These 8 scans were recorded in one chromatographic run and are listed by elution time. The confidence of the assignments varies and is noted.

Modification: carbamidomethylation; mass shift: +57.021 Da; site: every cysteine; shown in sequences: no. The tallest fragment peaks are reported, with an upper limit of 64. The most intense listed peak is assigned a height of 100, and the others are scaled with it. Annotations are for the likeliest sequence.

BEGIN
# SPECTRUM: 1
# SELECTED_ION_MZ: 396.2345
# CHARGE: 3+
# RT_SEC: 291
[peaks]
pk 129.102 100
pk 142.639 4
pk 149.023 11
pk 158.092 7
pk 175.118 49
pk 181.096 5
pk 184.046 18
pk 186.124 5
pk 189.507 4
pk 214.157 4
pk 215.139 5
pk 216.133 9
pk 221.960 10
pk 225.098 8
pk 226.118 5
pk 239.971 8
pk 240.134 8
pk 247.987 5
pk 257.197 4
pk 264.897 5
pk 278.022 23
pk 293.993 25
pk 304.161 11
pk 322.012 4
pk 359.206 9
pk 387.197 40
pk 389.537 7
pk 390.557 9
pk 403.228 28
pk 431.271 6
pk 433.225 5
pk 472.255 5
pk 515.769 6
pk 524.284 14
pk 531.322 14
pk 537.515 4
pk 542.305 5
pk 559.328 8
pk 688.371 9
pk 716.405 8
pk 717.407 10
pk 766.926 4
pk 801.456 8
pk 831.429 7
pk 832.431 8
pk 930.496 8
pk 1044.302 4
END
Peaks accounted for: none
Peptide matches: no peptide assigned
Neutral mass: 1185.682 Da

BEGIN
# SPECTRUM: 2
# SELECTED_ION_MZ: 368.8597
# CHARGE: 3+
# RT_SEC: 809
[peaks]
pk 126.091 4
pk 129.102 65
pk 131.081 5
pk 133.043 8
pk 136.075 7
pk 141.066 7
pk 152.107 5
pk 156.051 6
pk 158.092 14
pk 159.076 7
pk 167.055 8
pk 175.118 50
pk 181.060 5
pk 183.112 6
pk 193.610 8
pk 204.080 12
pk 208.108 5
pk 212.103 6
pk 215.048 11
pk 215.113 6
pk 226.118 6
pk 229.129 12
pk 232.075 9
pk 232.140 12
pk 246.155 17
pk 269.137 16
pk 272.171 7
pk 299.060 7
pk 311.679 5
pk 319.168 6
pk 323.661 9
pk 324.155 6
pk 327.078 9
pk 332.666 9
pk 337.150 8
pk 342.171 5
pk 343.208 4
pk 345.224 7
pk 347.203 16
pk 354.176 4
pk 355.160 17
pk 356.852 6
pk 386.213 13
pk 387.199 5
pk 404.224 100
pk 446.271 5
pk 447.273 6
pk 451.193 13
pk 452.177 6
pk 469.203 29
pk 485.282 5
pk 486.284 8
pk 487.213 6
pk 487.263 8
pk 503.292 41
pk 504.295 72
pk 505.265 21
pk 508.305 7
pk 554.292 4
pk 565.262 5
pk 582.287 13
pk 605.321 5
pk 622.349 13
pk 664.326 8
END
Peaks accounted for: y(1)+ (175.118); y(2)+ (246.155); y(3)+ (347.203); y(4)+ (404.224); b(4)+ (487.213); y(1)-NH3+ (158.092); y(2)-NH3+ (229.129); y(4)-H2O+ (386.213); y(4)-NH3+ (387.199); y(4)-H2O++ (193.610); y(5)-H2O+ (487.263); b(3)-H2O+ (355.160); b(4)-H2O+ (469.203); b(5)-H2O+ (582.287); b(6)-H2O++ (342.171)
Peptide matches:
1. EDKNLTGTAR | 0.99
Theoretical neutral mass: 1103.5571 Da
Bond coverage: 5 of 9
Neutral mass: 1103.557 Da

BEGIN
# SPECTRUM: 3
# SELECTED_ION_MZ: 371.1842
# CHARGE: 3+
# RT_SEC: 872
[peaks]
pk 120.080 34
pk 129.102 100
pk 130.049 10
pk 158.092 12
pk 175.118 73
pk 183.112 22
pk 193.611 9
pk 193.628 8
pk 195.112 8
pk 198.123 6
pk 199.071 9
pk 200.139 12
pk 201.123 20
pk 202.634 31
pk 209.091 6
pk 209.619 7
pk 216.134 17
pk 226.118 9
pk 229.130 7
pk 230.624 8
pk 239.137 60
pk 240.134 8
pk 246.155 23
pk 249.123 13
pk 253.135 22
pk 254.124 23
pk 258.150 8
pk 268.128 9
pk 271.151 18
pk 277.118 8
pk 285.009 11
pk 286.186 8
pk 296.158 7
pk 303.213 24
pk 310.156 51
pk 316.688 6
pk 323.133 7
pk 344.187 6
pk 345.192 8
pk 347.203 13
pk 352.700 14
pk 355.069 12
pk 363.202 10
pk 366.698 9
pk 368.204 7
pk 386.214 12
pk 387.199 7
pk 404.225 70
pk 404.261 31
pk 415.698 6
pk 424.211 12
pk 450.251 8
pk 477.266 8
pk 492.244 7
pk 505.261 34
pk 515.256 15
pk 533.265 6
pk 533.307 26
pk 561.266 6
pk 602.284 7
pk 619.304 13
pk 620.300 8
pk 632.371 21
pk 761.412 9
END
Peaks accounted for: y(1)+ (175.118); y(2)+ (246.155); y(3)+ (347.203); y(4)+ (404.225); y(5)+ (533.265); y(6)+ (620.300); b(2)+ (216.134); b(3)+ (363.202); b(4)+ (492.244); y(1)-NH3+ (158.092); y(2)-NH3+ (229.130); y(4)-H2O+ (386.214); y(4)-NH3+ (387.199); y(4)-H2O++ (193.611); y(5)-H2O+ (515.256); y(6)-H2O+ (602.284); b(2)-H2O+ (198.123); b(3)-H2O+ (345.192); b(5)-H2O+ (561.266); imm. F (120.080)
Peptide matches:
1. SKFESEGTAR | 0.99
Theoretical neutral mass: 1110.5306 Da
Bond coverage: 8 of 9
Neutral mass: 1110.531 Da

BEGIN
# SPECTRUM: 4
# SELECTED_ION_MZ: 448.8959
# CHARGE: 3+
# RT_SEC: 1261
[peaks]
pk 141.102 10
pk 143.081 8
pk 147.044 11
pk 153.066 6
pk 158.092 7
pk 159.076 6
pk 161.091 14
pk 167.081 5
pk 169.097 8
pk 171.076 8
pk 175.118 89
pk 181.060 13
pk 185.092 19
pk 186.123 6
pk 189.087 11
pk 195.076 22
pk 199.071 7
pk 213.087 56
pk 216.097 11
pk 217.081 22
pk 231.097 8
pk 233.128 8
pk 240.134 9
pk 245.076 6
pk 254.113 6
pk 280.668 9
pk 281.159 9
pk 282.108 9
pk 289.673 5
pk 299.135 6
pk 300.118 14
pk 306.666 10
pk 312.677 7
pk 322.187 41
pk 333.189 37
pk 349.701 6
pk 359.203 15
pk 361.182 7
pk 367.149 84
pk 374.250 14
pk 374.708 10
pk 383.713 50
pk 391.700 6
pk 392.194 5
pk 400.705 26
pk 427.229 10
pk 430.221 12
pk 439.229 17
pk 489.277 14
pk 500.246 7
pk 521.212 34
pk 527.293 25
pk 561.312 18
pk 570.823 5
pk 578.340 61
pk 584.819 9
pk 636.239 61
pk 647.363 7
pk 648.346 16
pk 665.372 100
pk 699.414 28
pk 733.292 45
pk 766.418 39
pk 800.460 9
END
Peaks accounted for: y(1)+ (175.118); y(3)+ (374.250); y(4)+ (489.277); y(6)+ (699.414); y(7)+ (800.460); b(2)+ (245.076); y(1)-NH3+ (158.092); a(2)+ (217.081)
Peptide matches:
1. DEDGKTPLDKAR | 0.90
Theoretical neutral mass: 1343.6681 Da
Bond coverage: 6 of 11
Neutral mass: 1343.666 Da

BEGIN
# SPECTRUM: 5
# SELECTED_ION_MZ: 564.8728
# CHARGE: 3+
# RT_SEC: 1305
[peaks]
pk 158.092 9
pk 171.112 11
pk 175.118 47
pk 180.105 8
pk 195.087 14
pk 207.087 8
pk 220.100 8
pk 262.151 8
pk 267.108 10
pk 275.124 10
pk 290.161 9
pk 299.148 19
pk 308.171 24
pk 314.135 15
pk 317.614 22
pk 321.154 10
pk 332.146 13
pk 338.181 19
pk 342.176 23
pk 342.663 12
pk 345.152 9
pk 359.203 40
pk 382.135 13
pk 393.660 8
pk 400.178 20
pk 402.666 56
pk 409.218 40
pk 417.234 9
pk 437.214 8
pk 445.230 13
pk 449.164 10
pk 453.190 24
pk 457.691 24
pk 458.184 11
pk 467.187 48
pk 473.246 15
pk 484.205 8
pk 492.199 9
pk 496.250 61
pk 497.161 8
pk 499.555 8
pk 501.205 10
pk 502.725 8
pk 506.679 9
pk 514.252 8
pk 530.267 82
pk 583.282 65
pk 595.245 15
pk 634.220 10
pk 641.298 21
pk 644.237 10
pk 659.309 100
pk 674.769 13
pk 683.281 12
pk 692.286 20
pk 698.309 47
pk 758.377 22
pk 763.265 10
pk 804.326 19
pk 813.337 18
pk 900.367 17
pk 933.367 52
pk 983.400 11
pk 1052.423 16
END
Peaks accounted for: y(1)+ (175.118); y(2)+ (338.181); y(3)+ (409.218); y(4)+ (496.250); y(5)+ (583.282); y(6)+ (698.309); y(7)+ (813.337); y(8)+ (900.367); b(2)+ (171.112); b(3)+ (308.171); b(4)+ (445.230); y(1)-NH3+ (158.092); y(2)-NH3+ (321.154); y(9)-H3PO4+ (983.400); y(11)-H3PO4++ (644.237); b(3)-H2O+ (290.161); b(5)-H3PO4+ (514.252); b(8)-H3PO4++ (449.164); b(9)-H3PO4++ (506.679); a(4)+ (417.234); int. GHH (332.146)
Peptide matches:
1. IGHHS[Phospho]T[Phospho]SDDSSAYR | 0.80
2. IGHHS[Phospho]TS[Phospho]DDSSAYR | 0.15
These differ only in where the modification sits.
Neutral mass: 1691.597 Da

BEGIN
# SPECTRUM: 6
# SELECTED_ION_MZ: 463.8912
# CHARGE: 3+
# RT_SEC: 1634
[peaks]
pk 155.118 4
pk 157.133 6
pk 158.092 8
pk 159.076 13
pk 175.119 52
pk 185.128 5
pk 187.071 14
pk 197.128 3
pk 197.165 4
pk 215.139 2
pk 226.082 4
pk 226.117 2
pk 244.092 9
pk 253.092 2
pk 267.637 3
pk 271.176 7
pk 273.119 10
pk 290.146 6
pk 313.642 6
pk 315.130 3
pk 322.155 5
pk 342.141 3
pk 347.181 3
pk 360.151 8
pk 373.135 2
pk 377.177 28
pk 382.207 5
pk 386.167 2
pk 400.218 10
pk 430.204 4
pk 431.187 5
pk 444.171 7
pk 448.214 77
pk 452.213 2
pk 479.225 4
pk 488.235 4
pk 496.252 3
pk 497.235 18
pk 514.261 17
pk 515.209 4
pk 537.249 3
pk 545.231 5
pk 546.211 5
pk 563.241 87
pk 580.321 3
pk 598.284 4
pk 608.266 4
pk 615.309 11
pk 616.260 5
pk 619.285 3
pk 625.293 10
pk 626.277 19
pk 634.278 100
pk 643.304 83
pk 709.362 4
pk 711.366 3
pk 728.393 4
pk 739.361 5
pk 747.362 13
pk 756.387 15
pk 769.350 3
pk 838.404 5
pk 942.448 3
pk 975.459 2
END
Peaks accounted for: y(1)+ (175.119); y(2)+ (290.146); y(3)+ (377.177); y(4)+ (448.214); y(5)+ (563.241); y(6)+ (634.278); y(7)+ (747.362); b(3)+ (271.176); b(4)+ (400.218); b(5)+ (514.261); b(6)+ (643.304); b(6)++ (322.155); b(7)+ (756.387); b(9)+ (942.448); y(1)-NH3+ (158.092); y(2)-NH3+ (273.119); y(3)-NH3+ (360.151); y(4)-H2O+ (430.204); y(4)-NH3+ (431.187); y(5)-H2O+ (545.231); y(5)-NH3+ (546.211); b(4)-H2O+ (382.207); b(5)-H2O+ (496.252); b(5)-NH3+ (497.235); b(6)-H2O+ (625.293); b(6)-NH3+ (626.277); b(6)-NH3++ (313.642); b(7)-NH3+ (739.361); a(6)+ (615.309); a(7)+ (728.393); int. LA-CO (157.133); int. AS (159.076); int. LA (185.128); int. AD (187.071); int. EN-H2O (226.082); int. EN (244.092); int. AEN (315.130); int. ENE (373.135); int. AAEN (386.167); int. AENE (444.171)
Peptide matches:
1. KAAENELADASDR | 0.99
Theoretical neutral mass: 1388.6532 Da
Bond coverage: 10 of 12
Neutral mass: 1388.652 Da

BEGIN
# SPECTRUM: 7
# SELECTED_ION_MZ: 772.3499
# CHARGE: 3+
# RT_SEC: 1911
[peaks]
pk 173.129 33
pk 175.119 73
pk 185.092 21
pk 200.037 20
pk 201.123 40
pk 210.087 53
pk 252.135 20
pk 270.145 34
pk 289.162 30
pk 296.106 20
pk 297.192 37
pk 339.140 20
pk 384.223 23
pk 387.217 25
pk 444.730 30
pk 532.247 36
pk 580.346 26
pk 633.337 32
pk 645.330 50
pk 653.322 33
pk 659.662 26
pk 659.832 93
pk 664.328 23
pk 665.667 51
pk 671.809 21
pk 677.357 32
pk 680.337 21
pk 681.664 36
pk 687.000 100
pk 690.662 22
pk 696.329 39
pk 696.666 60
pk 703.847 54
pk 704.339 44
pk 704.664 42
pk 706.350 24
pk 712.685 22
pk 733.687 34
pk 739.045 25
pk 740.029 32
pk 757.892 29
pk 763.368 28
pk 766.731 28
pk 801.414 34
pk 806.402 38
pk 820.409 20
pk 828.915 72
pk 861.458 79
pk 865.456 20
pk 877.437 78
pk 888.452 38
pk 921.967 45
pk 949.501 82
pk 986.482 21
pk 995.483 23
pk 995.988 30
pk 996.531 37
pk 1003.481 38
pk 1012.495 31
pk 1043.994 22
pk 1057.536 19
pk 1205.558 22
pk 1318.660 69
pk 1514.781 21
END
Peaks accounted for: y(1)+ (175.119); y(2)+ (289.162); y(4)+ (532.247); y(5)+ (645.330); y(6)++ (387.217); y(7)+ (888.452); y(7)++ (444.730); y(8)+ (1003.481); y(11)++ (653.322); y(12)++ (703.847); y(14)++ (828.915); y(16)++ (921.967); y(17)++ (995.483); y(13)-H2O++ (763.368); y(14)-NH3++ (820.409); y(17)-H2O++ (986.482); y(17)++ isotope (995.988)
Peptide matches:
1. AS[Phospho]SM[Oxidation]SVLHTSSKDDKLNENR | 0.60
2. ASS[Phospho]M[Oxidation]SVLHTSSKDDKLNENR | 0.35
These differ only in where the modification sits.
Neutral mass: 2314.028 Da

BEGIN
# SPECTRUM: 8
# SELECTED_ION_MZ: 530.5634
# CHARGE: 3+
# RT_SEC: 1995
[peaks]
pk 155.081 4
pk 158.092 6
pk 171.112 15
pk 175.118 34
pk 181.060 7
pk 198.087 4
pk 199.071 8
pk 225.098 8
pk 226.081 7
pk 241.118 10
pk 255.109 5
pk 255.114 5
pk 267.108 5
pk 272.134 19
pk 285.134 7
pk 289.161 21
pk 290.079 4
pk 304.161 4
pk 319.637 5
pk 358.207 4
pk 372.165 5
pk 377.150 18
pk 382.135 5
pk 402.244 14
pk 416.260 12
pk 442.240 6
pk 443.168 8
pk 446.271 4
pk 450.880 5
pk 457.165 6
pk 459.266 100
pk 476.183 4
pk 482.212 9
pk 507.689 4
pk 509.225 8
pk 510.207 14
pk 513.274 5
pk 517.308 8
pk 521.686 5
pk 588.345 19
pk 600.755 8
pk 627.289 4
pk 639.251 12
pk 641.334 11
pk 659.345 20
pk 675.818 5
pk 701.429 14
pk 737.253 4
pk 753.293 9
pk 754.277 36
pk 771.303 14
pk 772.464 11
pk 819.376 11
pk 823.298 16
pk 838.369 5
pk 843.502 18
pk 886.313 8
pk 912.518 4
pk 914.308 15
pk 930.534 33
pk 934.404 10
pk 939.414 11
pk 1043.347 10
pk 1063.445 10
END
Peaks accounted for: none
Peptide matches: no peptide assigned
Neutral mass: 1588.668 Da

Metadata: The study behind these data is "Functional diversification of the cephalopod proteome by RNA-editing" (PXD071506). Species listed for the study: Homo sapiens and Doryteuthis pealeii. Protein cleavage by trypsin. MS instrument: Orbitrap Exploris 480 | fragmentation: HCD.